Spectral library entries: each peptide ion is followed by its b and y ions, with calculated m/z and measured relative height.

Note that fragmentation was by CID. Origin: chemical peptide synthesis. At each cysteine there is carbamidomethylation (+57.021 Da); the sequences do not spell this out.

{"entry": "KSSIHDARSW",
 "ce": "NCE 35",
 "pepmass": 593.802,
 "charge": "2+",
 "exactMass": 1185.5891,
 "mz_values": [205.097, 216.134, 292.129, 303.166, 386.180, 416.250, 442.722, 448.230, 448.241, 486.238, 491.757, 519.267, 529.754, 553.309, 634.294, 668.336, 739.373, 771.353, 884.437, 895.474, 971.469, 982.506, 1058.501],
 "intensity_values": [3, 4, 3, 1, 15, 8, 7, 11, 11, 13, 20, 100, 58, 17, 26, 61, 1, 46, 12, 1, 18, 1, 19],
 "ion": ["y(1)+", "b(2)+", "y(2)+", "b(3)+", "y(6)++", "b(4)+", "y(7)++", "y(3)+", "b(8)++", "y(8)++", "b(9)++", "y(4)+", "y(9)++", "b(5)+", "y(5)+", "b(6)+", "b(7)+", "y(6)+", "y(7)+", "b(8)+", "y(8)+", "b(9)+", "y(9)+"]}

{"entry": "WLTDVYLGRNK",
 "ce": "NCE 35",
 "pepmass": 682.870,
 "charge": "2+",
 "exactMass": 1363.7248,
 "mz_values": [261.156, 294.185, 300.171, 375.716, 401.218, 417.257, 425.251, 474.278, 482.764, 516.245, 533.288, 552.795, 587.362, 589.830, 609.817, 615.314, 750.426, 778.377, 849.494, 891.461, 948.483, 964.521, 1065.569, 1104.584, 1178.653, 1218.627],
 "intensity_values": [5, 1, 23, 1, 15, 6, 12, 51, 5, 24, 90, 2, 54, 25, 4, 18, 100, 8, 71, 8, 2, 32, 92, 14, 4, 7],
 "ion": ["y(2)+", "y(5)++", "b(2)+", "y(6)++", "b(3)+", "y(3)+", "y(7)++", "y(4)+", "y(8)++", "b(4)+", "y(9)++", "b(9)++", "y(5)+", "y(10)++", "b(10)++", "b(5)+", "y(6)+", "b(6)+", "y(7)+", "b(7)+", "b(8)+", "y(8)+", "y(9)+", "b(9)+", "y(10)+", "b(10)+"]}

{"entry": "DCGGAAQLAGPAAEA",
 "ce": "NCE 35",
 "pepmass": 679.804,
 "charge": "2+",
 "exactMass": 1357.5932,
 "mz_values": [219.098, 276.065, 290.135, 333.086, 361.172, 390.108, 458.225, 461.145, 515.246, 532.182, 586.283, 660.241, 699.367, 773.325, 827.426, 844.362, 898.463, 901.383, 969.500, 998.436, 1026.521, 1069.473, 1083.543, 1140.510, 1243.574, 1269.553],
 "intensity_values": [2, 4, 4, 1, 2, 2, 16, 13, 76, 22, 46, 48, 35, 35, 34, 100, 12, 22, 6, 4, 3, 11, 4, 21, 1, 1],
 "ion": ["y(2)+", "b(2)+", "y(3)+", "b(3)+", "y(4)+", "b(4)+", "y(5)+", "b(5)+", "y(6)+", "b(6)+", "y(7)+", "b(7)+", "y(8)+", "b(8)+", "y(9)+", "b(9)+", "y(10)+", "b(10)+", "y(11)+", "b(11)+", "y(12)+", "b(12)+", "y(13)+", "b(13)+", "y(14)+", "b(14)+"]}

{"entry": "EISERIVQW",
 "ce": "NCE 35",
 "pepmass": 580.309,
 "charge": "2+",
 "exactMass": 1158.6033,
 "mz_values": [205.097, 243.134, 308.158, 330.166, 333.156, 351.208, 414.235, 432.224, 459.209, 459.246, 478.264, 515.788, 545.308, 615.310, 701.409, 728.394, 827.462, 830.452, 917.484, 955.521, 1030.568],
 "intensity_values": [55, 7, 1, 1, 69, 1, 1, 20, 8, 8, 44, 3, 8, 6, 7, 20, 96, 4, 32, 100, 1],
 "ion": ["y(1)+", "b(2)+", "b(5)++", "b(3)+", "y(2)+", "y(5)++", "b(7)++", "y(3)+", "b(4)+", "y(7)++", "b(8)++", "y(8)++", "y(4)+", "b(5)+", "y(5)+", "b(6)+", "b(7)+", "y(6)+", "y(7)+", "b(8)+", "y(8)+"]}

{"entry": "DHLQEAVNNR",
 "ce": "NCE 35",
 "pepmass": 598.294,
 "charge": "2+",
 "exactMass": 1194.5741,
 "mz_values": [175.119, 253.093, 287.159, 289.162, 312.143, 347.661, 366.177, 403.205, 472.251, 494.236, 502.273, 511.239, 540.781, 573.310, 623.278, 694.315, 702.353, 793.384, 830.411, 907.427, 943.496, 1021.470],
 "intensity_values": [1, 67, 1, 4, 1, 1, 56, 27, 2, 22, 22, 1, 52, 36, 18, 17, 57, 19, 100, 4, 85, 2],
 "ion": ["y(1)+", "b(2)+", "y(5)++", "y(2)+", "b(5)++", "b(6)++", "b(3)+", "y(3)+", "y(8)++", "b(4)+", "y(4)+", "b(9)++", "y(9)++", "y(5)+", "b(5)+", "b(6)+", "y(6)+", "b(7)+", "y(7)+", "b(8)+", "y(8)+", "b(9)+"]}

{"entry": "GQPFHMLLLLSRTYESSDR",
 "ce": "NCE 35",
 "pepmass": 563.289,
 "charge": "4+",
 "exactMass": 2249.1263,
 "mz_values": [175.119, 186.087, 189.093, 283.140, 284.137, 290.146, 297.130, 338.493, 349.658, 367.504, 377.178, 378.662, 405.198, 406.200, 429.185, 442.893, 462.742, 464.210, 465.264, 480.588, 498.947, 507.236, 518.282, 519.284, 550.752, 553.301, 593.253, 596.315, 607.294, 607.649, 619.342, 654.336, 656.672, 663.836, 692.679, 697.392, 698.308, 720.378, 747.916, 756.316, 776.920, 811.392, 829.448, 842.440, 857.364, 893.969, 910.970, 924.476, 937.485, 984.504, 1013.465, 1037.560, 1038.515, 1213.581, 1326.665],
 "intensity_values": [1, 30, 1, 1, 2, 1, 1, 2, 1, 1, 5, 3, 15, 15, 2, 29, 27, 17, 5, 8, 11, 21, 5, 77, 100, 19, 14, 18, 67, 70, 6, 11, 6, 65, 3, 4, 2, 24, 12, 3, 4, 3, 3, 1, 1, 2, 3, 11, 1, 1, 1, 4, 4, 1, 1],
 "ion": ["y(1)+", "b(2)+", "y(3)++", "b(3)+", "b(5)++", "y(2)+", "y(5)++", "y(8)+++", "b(6)++", "y(9)+++", "y(3)+", "y(6)++", "y(10)+++", "b(7)++", "y(7)++", "y(11)+++", "b(8)++", "y(4)+", "b(12)+++", "y(12)+++", "b(13)+++", "y(8)++", "y(13)+++", "b(9)++", "y(9)++", "b(14)+++", "y(5)+", "b(15)+++", "y(10)++", "y(15)+++", "b(11)++", "b(17)+++", "y(16)+++", "y(11)++", "b(18)+++", "b(12)++", "b(6)+", "y(12)++", "b(13)++", "y(6)+", "y(13)++", "b(7)+", "b(14)++", "y(14)++", "y(7)+", "b(15)++", "y(15)++", "b(8)+", "b(16)++", "y(16)++", "y(8)+", "b(9)+", "b(18)++", "y(10)+", "y(11)+"]}

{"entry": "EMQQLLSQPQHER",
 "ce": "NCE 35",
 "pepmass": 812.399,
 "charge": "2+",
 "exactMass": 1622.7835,
 "mz_values": [261.090, 304.162, 389.149, 441.215, 441.220, 497.757, 517.208, 554.299, 569.279, 618.328, 630.292, 660.822, 666.332, 682.357, 725.343, 743.376, 747.878, 794.390, 830.408, 881.422, 958.466, 994.506, 1055.519, 1107.591, 1183.578, 1235.649, 1320.636, 1363.708, 1449.679, 1494.748],
 "intensity_values": [2, 3, 4, 8, 8, 1, 4, 2, 3, 2, 11, 1, 100, 7, 9, 12, 4, 64, 3, 56, 8, 34, 1, 14, 1, 5, 5, 1, 5, 1],
 "ion": ["b(2)+", "y(2)+", "b(3)+", "y(7)++", "y(3)+", "y(8)++", "b(4)+", "y(9)++", "y(4)+", "y(10)++", "b(5)+", "b(11)++", "y(5)+", "y(11)++", "b(12)++", "b(6)+", "y(12)++", "y(6)+", "b(7)+", "y(7)+", "b(8)+", "y(8)+", "b(9)+", "y(9)+", "b(10)+", "y(10)+", "b(11)+", "y(11)+", "b(12)+", "y(12)+"]}

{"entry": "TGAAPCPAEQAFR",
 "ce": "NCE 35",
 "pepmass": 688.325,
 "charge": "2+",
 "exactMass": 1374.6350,
 "mz_values": [230.114, 301.151, 322.187, 393.224, 398.203, 409.711, 489.727, 521.283, 538.253, 558.234, 573.772, 609.290, 637.801, 650.326, 655.287, 721.363, 726.324, 818.416, 855.367, 978.446, 983.425, 1054.462, 1075.499, 1146.536, 1201.531, 1217.573],
 "intensity_values": [7, 12, 2, 2, 1, 1, 1, 4, 100, 6, 25, 2, 1, 2, 1, 1, 1, 27, 2, 4, 1, 1, 82, 2, 3, 1],
 "ion": ["b(3)+", "b(4)+", "y(2)+", "y(3)+", "b(5)+", "y(7)++", "y(8)++", "y(4)+", "y(9)++", "b(6)+", "y(10)++", "y(11)++", "y(12)++", "y(5)+", "b(7)+", "y(6)+", "b(8)+", "y(7)+", "b(9)+", "y(8)+", "b(10)+", "b(11)+", "y(9)+", "y(10)+", "b(12)+", "y(11)+"]}

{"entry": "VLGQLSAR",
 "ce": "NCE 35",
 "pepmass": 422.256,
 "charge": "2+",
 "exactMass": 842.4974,
 "mz_values": [175.119, 213.160, 246.156, 270.181, 316.180, 333.188, 372.722, 398.240, 446.272, 511.324, 574.331, 598.356, 631.352, 669.393, 744.436],
 "intensity_values": [1, 26, 3, 3, 2, 12, 6, 8, 13, 7, 4, 1, 100, 1, 5],
 "ion": ["y(1)+", "b(2)+", "y(2)+", "b(3)+", "y(6)++", "y(3)+", "y(7)++", "b(4)+", "y(4)+", "b(5)+", "y(5)+", "b(6)+", "y(6)+", "b(7)+", "y(7)+"]}

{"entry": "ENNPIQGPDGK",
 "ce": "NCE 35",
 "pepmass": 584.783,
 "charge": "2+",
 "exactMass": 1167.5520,
 "mz_values": [204.134, 237.121, 244.093, 301.151, 319.161, 358.136, 406.219, 416.214, 455.188, 463.241, 473.235, 520.262, 568.273, 601.294, 696.331, 714.378, 753.353, 811.431, 850.405, 925.474, 965.432, 1022.454, 1039.517],
 "intensity_values": [5, 1, 4, 1, 1, 4, 9, 9, 12, 11, 100, 5, 12, 23, 11, 4, 5, 39, 1, 9, 4, 1, 1],
 "ion": ["y(2)+", "y(5)++", "b(2)+", "y(6)++", "y(3)+", "b(3)+", "y(8)++", "y(4)+", "b(4)+", "y(9)++", "y(5)+", "y(10)++", "b(5)+", "y(6)+", "b(6)+", "y(7)+", "b(7)+", "y(8)+", "b(8)+", "y(9)+", "b(9)+", "b(10)+", "y(10)+"]}

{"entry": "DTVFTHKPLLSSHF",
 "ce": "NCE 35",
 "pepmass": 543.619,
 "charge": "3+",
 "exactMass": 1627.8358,
 "mz_values": [166.086, 195.592, 217.082, 239.108, 295.650, 303.145, 316.150, 351.166, 352.192, 390.177, 400.719, 415.214, 463.219, 477.209, 520.282, 533.296, 564.266, 576.824, 583.819, 590.293, 620.340, 657.354, 663.856, 701.325, 703.377, 706.888, 732.386, 757.412, 800.430, 829.420, 926.473, 928.525, 1039.557, 1065.584, 1152.641, 1166.632, 1239.673, 1326.705],
 "intensity_values": [13, 1, 10, 5, 2, 5, 8, 2, 1, 4, 30, 6, 8, 25, 17, 26, 3, 4, 35, 25, 4, 88, 9, 12, 10, 100, 80, 3, 39, 19, 1, 6, 1, 1, 1, 1, 1, 1],
 "ion": ["y(1)+", "y(3)++", "b(2)+", "y(4)++", "y(5)++", "y(2)+", "b(3)+", "b(6)++", "y(6)++", "y(3)+", "y(7)++", "b(7)++", "b(4)+", "y(4)+", "b(9)++", "y(9)++", "b(5)+", "b(10)++", "y(10)++", "y(5)+", "b(11)++", "y(11)++", "b(12)++", "b(6)+", "y(6)+", "y(12)++", "b(13)++", "y(13)++", "y(7)+", "b(7)+", "b(8)+", "y(8)+", "b(9)+", "y(9)+", "b(10)+", "y(10)+", "b(11)+", "b(12)+"]}